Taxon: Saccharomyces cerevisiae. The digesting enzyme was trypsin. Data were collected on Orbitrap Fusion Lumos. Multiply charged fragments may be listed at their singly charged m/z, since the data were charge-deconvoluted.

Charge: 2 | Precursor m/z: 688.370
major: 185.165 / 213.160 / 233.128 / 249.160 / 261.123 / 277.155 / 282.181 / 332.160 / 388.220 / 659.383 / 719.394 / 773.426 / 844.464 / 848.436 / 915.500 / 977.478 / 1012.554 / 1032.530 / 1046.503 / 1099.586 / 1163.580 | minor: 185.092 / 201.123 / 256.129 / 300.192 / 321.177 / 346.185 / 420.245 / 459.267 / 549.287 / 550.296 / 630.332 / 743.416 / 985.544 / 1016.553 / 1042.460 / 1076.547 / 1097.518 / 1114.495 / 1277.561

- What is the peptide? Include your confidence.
  - YISPAANSLINGR: firm, 99%

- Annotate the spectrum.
  249.16 a2, 256.13 SPA internal, 277.16 b2, 346.19 y3, 459.27 y4, 550.30 y11(2+), 659.38 y6, 773.43 y7, 844.46 y8, 915.50 y9, 1012.55 y10, 1099.59 y11
Likely also present: VISVEEGIEVSSK [z=2] - 213.16 b2, 300.19 b3, 321.18 y3, 420.25 y4, 549.29 y5, 719.39 y7, 848.44 y8, 977.48 y9, 1076.55 y10, 1163.58 y11